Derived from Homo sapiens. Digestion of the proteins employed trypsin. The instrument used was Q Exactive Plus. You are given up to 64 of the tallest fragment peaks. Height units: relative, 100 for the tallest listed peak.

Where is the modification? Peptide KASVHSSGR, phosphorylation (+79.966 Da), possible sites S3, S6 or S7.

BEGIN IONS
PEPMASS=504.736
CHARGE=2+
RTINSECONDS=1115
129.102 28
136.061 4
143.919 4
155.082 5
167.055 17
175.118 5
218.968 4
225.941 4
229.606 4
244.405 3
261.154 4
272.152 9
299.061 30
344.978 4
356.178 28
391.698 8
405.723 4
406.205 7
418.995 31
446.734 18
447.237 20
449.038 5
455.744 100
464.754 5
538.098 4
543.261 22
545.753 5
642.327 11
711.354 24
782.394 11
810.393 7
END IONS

The ion evidence from y4 at 406.205, y5 at 543.261 and y6 at 642.327 matches a modified S3 and not a modification on S6. Supporting ion data: y4 at 406.205, y5 at 543.261 and y6 at 642.327. Fit: S3, not S7. Site assignment: S3 (KAS[Phospho]VHSSGR).

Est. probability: 99%
Peak labels: 455.744 is parent-H3PO4^2+, 356.178 is y7-H3PO4^2+, 711.354 is y7-H3PO4, 543.261 is y5, 782.394 is y8-H3PO4, 642.327 is y6, 391.698 is y8-H3PO4^2+, 406.205 is y4, 175.118 is y1